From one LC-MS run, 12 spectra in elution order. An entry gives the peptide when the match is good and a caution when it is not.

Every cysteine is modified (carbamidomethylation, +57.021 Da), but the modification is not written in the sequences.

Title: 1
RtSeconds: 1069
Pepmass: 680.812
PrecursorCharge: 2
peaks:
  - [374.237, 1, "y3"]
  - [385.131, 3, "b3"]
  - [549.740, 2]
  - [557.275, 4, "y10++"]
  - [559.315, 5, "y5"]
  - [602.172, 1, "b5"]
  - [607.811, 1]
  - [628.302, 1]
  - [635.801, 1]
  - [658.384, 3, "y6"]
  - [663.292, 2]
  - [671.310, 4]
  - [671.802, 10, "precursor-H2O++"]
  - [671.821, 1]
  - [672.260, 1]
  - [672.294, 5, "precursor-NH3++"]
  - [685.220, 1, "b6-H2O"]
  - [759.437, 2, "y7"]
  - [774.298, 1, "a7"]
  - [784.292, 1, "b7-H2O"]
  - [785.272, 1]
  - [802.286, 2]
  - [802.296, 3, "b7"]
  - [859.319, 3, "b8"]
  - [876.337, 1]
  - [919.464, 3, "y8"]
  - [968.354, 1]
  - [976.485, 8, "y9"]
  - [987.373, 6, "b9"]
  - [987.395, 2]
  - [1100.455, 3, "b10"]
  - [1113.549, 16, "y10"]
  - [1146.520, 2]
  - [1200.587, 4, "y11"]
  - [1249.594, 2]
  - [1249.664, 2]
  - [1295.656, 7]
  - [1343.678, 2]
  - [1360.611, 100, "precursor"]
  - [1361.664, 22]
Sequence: CSHGCTVGQLNK - 99%
Taxon: Chryseobacterium nematophagum

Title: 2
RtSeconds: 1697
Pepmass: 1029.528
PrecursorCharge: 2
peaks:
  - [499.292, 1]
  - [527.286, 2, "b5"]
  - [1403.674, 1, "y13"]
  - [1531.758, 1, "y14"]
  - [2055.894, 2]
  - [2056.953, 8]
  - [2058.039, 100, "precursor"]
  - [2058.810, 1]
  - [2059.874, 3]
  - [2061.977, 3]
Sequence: AVENIKPESVVENTNETGK - 60%

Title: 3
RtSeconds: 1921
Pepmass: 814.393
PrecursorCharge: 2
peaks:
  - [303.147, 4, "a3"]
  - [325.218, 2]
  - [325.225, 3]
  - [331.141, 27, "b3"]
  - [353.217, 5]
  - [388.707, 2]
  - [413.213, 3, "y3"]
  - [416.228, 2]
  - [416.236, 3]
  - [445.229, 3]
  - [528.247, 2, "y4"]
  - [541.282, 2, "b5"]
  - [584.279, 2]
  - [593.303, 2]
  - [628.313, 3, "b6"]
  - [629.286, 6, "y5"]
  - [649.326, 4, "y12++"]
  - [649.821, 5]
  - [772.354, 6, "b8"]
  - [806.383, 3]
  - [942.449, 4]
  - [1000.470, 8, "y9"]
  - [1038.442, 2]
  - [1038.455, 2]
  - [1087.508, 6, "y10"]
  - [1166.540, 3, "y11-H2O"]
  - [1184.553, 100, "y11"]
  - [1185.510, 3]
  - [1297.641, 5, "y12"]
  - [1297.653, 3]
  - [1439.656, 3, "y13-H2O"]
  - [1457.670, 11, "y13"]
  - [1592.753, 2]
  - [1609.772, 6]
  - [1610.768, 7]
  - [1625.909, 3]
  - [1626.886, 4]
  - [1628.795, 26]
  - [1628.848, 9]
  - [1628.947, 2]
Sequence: GLCLPSGSNLTDHEK - 99%

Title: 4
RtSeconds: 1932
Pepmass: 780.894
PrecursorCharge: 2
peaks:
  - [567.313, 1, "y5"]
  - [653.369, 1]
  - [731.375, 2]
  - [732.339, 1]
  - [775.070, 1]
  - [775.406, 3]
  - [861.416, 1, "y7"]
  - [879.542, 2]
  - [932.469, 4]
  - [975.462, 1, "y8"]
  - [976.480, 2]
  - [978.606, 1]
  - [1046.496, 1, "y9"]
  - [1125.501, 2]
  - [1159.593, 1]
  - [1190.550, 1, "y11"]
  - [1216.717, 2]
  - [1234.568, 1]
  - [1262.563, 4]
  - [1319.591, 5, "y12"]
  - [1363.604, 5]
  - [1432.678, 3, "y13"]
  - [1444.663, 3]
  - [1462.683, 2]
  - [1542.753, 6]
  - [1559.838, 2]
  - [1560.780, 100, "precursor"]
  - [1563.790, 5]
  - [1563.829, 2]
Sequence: KIEGSANMYSFSVK - 90%

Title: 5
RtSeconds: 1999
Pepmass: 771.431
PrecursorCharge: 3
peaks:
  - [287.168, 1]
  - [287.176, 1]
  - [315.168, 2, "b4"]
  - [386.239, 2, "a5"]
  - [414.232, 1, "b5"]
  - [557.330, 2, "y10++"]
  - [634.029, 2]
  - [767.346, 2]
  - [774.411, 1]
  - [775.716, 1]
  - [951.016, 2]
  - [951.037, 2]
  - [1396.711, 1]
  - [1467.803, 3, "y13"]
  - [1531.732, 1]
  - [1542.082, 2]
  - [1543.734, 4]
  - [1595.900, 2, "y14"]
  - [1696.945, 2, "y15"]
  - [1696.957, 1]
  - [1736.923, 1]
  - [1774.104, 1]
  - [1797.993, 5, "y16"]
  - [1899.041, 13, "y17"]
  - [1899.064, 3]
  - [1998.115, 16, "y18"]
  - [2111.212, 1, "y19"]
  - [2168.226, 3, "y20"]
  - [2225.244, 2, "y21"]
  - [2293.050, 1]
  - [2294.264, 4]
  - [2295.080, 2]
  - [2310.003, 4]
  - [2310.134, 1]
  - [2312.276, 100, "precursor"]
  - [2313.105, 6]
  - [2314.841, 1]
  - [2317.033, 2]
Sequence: SGGIVTTTKPQEPEKLAEVSLK - 90%
Taxon: Chryseobacterium nematophagum

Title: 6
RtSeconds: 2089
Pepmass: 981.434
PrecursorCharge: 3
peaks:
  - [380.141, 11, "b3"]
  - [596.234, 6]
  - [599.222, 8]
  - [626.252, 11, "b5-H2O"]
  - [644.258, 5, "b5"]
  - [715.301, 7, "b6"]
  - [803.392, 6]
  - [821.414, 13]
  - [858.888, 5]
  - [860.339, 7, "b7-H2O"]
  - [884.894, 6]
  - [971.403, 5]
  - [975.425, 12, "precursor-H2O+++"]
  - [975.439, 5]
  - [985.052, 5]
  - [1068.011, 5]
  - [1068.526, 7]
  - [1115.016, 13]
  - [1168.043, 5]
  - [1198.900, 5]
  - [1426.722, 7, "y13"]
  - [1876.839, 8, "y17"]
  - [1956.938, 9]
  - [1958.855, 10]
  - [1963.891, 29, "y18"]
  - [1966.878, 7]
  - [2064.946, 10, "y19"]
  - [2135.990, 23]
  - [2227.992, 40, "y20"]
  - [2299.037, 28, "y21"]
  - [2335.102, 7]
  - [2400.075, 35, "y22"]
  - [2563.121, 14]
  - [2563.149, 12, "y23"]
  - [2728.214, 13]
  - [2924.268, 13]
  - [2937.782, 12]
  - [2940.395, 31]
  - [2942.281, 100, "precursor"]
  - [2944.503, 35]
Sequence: TDYYTAYTSYDGDGIDCHVNGKIEGK - 90%
Taxon: Chryseobacterium nematophagum

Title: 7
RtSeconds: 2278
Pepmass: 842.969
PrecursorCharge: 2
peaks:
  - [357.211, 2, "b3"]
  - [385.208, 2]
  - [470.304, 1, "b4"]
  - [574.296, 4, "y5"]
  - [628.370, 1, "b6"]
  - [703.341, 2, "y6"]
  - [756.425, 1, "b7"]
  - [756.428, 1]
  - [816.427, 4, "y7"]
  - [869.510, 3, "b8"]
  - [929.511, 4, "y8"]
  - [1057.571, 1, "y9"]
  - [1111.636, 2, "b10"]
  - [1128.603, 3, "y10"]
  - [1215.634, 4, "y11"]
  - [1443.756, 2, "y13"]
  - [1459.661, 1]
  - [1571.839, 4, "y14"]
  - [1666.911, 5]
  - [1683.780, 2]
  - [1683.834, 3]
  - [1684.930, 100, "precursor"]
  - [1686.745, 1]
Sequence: IKDISAQLLEGEVNR - 99%
Taxon: Chryseobacterium nematophagum

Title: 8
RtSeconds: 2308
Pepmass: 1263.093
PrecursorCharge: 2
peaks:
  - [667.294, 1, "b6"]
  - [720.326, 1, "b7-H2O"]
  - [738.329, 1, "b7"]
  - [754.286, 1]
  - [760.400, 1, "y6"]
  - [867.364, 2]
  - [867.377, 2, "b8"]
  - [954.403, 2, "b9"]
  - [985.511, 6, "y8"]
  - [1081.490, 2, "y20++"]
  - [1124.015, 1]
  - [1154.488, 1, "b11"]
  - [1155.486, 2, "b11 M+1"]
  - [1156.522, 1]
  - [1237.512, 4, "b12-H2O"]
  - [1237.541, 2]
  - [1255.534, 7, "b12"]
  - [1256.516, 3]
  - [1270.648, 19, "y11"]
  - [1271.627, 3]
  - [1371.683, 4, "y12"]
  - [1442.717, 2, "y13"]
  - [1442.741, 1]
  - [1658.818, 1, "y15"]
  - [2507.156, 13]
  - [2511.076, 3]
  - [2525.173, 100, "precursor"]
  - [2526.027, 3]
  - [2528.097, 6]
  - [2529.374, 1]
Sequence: IYSTSDAESEATPSTPQQWDIAK - 90%
Taxon: Chryseobacterium nematophagum

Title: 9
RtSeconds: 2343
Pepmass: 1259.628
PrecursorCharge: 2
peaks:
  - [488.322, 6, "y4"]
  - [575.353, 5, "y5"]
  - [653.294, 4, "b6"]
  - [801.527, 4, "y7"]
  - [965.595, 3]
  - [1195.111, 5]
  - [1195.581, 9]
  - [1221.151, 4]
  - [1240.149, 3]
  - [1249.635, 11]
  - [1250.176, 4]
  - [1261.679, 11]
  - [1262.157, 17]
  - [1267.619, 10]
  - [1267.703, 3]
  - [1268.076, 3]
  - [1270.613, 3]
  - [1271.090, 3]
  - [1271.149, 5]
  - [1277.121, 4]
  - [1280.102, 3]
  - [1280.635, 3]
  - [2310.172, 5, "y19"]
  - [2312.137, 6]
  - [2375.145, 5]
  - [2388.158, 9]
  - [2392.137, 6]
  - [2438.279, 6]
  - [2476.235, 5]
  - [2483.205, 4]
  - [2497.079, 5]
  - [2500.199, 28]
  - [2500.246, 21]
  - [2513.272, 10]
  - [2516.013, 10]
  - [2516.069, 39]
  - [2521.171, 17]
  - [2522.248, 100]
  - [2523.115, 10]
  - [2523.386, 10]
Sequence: AHLTDDQHQMVYDYLISVNKK - 90%
Taxon: Chryseobacterium nematophagum

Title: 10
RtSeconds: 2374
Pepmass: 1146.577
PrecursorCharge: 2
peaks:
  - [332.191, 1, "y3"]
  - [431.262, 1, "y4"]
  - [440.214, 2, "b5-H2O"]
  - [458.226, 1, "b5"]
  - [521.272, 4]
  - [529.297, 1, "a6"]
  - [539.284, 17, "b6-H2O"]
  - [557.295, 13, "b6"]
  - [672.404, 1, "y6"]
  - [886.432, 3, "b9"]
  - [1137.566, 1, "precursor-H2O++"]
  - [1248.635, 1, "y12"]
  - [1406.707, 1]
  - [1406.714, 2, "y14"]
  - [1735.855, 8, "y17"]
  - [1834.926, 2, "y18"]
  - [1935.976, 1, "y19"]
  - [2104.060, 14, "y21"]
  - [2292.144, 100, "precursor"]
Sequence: TSPATVPTMGTSTSTAEQIVQGK - 90%
Taxon: Chryseobacterium nematophagum

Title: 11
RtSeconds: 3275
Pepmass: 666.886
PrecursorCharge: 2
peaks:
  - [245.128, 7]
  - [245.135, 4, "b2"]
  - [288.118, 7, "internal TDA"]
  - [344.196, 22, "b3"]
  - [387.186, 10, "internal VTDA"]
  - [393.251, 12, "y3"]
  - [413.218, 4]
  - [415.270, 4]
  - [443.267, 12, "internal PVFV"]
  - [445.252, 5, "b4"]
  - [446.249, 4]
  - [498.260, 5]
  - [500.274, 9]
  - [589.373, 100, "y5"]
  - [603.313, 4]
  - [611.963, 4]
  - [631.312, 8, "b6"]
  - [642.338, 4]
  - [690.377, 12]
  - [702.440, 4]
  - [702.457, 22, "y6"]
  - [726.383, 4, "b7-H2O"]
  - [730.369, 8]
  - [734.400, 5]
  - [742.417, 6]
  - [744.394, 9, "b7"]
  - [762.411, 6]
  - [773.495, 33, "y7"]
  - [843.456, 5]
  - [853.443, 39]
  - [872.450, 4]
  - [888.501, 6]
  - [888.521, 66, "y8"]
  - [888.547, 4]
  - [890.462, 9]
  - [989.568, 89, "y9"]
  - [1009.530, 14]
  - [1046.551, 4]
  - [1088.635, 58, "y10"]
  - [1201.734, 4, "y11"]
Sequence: MLVTDAIPVFVK - 99%
Taxon: Chryseobacterium nematophagum

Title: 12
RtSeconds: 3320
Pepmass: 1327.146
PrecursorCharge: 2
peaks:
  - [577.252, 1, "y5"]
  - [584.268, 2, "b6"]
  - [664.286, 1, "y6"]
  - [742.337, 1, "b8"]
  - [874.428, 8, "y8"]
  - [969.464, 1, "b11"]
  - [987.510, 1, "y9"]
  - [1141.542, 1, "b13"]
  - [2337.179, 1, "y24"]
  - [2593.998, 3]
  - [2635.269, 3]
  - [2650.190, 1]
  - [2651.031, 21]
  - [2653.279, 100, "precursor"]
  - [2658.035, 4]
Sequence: DSNGPISAGGITAGASYFIPLSSEGER - 90%

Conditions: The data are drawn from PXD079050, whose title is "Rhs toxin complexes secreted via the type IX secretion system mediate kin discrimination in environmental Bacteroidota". The analysed material came from Chryseobacterium nematophagum. Recorded for this sample: material: culture supernatant (secreted proteins); time: overnight culture; extract: TCA precipitation. The digestion used trypsin. Instrument for these spectra: timsTOF HT.